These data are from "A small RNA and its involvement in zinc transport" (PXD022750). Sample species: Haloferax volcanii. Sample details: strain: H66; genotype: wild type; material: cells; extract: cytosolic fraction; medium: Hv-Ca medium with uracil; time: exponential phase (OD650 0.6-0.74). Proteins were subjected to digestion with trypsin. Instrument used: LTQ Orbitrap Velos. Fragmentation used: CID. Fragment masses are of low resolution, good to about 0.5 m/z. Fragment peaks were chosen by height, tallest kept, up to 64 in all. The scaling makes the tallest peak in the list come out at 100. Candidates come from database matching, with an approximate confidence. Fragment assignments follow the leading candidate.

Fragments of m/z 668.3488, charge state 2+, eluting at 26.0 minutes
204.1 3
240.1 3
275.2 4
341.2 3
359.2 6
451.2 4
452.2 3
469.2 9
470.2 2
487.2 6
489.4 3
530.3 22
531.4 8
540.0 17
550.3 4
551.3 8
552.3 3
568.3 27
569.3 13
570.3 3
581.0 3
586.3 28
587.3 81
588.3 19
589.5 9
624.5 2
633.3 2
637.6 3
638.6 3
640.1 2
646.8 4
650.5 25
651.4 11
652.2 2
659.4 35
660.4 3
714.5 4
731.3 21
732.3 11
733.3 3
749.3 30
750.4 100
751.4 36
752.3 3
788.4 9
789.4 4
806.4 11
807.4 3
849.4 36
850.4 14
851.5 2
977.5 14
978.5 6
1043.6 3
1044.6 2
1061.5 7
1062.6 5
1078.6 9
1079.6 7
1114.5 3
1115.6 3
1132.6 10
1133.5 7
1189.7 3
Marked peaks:
y2 204.1
y3 275.2
y6 530.3
y7 587.3
y8 750.4
y9 849.4
y10 977.5
y10 2+ 489.4
y11 1078.6
y11 2+ 540.0
b4 359.2
b5 487.2
b6 586.3
b7 749.3
b8 806.4
b12 1132.6
b13 1189.7
b3-H2O 240.1
b4-H2O 341.2
b5-H2O 469.2
b6-H2O 568.3
b7-H2O 731.3
b8-H2O 788.4
b11-H2O 1043.6
b12-H2O 1114.5
p-H2O 2+ 659.4
y6 13C 531.4
y7 13C 588.3
y8 13C 751.4
b8 13C 807.4
y9 13C 850.4
y10 13C 978.5
y11 13C 1079.6
b12 13C 1133.5
Shortlist:
  GTVTQVYGPSAAGK [secure]
Mods: none; Molecular formula: C58H94N16O20; Precursor mass error: +0.0 ppm; Intensity explained: 80%; Protein: DNA repair and recombination protein RadB (radB, A0A6C0UUY7); Residues: 23-36; Taxon: Haloferax volcanii; Precursor neutral mass: 1334.683 Da; Order not shown by the fragments: G1-V3, P9-A11